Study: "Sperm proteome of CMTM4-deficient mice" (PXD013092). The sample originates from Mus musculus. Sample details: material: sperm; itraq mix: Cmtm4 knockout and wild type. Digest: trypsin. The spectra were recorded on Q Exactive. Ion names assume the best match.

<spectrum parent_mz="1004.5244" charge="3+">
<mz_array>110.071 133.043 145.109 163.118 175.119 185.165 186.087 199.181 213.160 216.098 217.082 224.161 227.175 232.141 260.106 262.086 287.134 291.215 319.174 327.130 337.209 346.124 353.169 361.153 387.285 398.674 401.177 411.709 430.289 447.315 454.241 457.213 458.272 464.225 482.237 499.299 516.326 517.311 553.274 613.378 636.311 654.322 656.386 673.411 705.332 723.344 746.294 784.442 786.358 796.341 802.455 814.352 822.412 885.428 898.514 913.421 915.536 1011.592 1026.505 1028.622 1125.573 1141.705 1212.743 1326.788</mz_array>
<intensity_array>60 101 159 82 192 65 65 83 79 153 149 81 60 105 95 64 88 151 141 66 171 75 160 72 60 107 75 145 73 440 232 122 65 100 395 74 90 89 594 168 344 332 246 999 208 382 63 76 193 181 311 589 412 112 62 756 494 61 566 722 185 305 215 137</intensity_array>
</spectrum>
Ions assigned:
- 175.119: y1
- 447.315: y2
- 224.161: y2²⁺
- 673.411: y4
- 337.209: y4²⁺
- 802.455: y5
- 915.536: y6
- 458.272: y6²⁺
- 1028.622: y7
- 1141.705: y8
- 1212.743: y9
- 1326.788: y10
- 232.141: b1
- 319.174: b2
- 482.237: b3
- 553.274: b4
- 654.322: b5
- 814.352: b6
- 913.421: b7
- 1026.505: b8
- 1125.573: b9
- 430.289: y2-NH3
- 656.386: y4-NH3
- 784.442: y5-H2O
- 898.514: y6-NH3
- 1011.592: y7-NH3
- 464.225: b3-H2O
- 636.311: b5-H2O
- 796.341: b6-H2O
- 454.241: a3
- 786.358: a6
- 885.428: a7
- 185.165: int VL-CO
- 186.087: int NA
- 199.181: int II-CO
- 213.160: int VL
- 216.098: int NT
- 217.082: int SE
- 227.175: int II
- 260.106: int C(+57.02)V
- 262.086: int TC(+57.02)
- 287.134: int TNA
- 346.124: int SEE
- 361.153: int TC(+57.02)V
- 401.177: int NTNA
- 499.299: int PEK(+144.10)
- 133.043: immonium C(cam)
- 145.109: whole tag
Candidate sequences:
- (+144.10)-SSYATC(+57.02)VLVSEENTNAIIIEPEK(+144.10)R - 99%
Modifications: an iTRAQ 4-plex tag on the N-terminus, carbamidomethylation on C6 and an iTRAQ 4-plex tag on K23
Explained intensity: 82%
Neutral mass: 3010.551 Da